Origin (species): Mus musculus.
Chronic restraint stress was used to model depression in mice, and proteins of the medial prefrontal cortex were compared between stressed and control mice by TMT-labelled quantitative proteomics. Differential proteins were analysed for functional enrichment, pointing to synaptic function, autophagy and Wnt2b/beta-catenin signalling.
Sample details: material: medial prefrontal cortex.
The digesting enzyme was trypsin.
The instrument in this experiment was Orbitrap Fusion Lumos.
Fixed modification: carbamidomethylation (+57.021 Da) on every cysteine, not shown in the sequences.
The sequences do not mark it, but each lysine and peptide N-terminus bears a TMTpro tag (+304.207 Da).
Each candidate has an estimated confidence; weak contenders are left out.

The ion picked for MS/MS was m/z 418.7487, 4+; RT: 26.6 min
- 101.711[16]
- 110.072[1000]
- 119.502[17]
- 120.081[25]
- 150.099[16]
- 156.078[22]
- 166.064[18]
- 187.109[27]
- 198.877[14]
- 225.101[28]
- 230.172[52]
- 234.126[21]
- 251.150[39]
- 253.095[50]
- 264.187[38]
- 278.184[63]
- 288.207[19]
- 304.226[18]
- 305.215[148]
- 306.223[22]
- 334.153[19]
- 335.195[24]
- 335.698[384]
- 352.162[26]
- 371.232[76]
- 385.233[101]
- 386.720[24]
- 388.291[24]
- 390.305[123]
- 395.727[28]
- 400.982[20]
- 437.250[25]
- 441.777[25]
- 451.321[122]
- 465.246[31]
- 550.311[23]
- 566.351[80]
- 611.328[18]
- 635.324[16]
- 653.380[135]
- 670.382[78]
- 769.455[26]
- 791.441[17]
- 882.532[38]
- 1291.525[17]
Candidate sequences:
* LHDVLHSDK (prob. 0.99)
Precursor mass error: +3.3 ppm
Bond coverage: 7 of 8
Order taken from the database: L1-H2
Ion assignments: {"451.321": "y1", "566.351": "y2", "653.380": "y3", "395.727": "y4^2+", "278.184": "b2^2+", "670.382": "b3", "335.698": "b3^2+", "769.455": "b4", "385.233": "b4^2+", "882.532": "b5", "441.777": "b5^2+", "611.328": "b8^2+", "386.720": "y4-H2O^2+", "550.311": "y7-H2O^2+", "390.305": "a1", "225.101": "int HS", "251.150": "int LH", "253.095": "int HD", "352.162": "int HDV", "437.250": "int VLHS", "465.246": "int HDVL", "110.072": "imm. H", "305.215": "tag ion"}